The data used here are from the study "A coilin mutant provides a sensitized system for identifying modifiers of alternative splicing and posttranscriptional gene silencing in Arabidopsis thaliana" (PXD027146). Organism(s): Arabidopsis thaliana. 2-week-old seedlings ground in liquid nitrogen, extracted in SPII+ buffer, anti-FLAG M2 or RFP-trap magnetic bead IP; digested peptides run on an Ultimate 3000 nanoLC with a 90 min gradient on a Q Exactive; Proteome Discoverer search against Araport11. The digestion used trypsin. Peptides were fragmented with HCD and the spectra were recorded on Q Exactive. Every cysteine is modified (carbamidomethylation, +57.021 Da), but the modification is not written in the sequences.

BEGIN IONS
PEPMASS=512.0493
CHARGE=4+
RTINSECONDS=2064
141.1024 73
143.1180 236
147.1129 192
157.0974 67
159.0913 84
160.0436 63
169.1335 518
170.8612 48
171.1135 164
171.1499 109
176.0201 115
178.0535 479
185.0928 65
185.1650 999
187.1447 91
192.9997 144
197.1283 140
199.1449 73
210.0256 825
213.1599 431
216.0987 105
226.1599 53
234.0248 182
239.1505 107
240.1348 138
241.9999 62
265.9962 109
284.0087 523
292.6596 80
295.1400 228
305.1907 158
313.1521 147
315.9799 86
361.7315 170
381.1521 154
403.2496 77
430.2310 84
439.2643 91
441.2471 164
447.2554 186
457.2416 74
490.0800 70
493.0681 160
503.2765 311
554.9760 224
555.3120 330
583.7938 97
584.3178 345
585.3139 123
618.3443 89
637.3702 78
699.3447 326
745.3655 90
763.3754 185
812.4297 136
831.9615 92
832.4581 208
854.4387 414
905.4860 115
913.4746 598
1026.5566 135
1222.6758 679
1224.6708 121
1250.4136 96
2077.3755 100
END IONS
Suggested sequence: LVVAPSQKPVITIDHQATK
Posterior probability: 99%
Not ruled out: -
PTMs: none; Calculated mass: 2044.1681 Da; Precursor error: +0.0 ppm; Intensity explained: 44%; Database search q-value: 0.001; Source protein: Coilin (COIL, Q8RWK8); Position in protein: 287-305; Organism: Arabidopsis thaliana; Termini: one end was not made by the enzyme
Matched peaks: 147.1129 y1; 185.1650 a2; 213.1599 b2; 292.6596 y5(2+); 295.1400 int PSQ-H2O; 313.1521 int PSQ; 381.1521 int DHQ; 403.2496 b8-H2O(2+); 430.2310 y4-NH3; 441.2471 int PSQK; 447.2554 y4; 457.2416 y8(2+); 554.9760 y15(3+); 555.3120 y15(3+)+i; 584.3178 y5; 637.3702 int PSQKPV; 699.3447 y6; 812.4297 y7; 831.9615 y15(2+); 913.4746 y8; 1026.5566 y9; 1222.6758 y11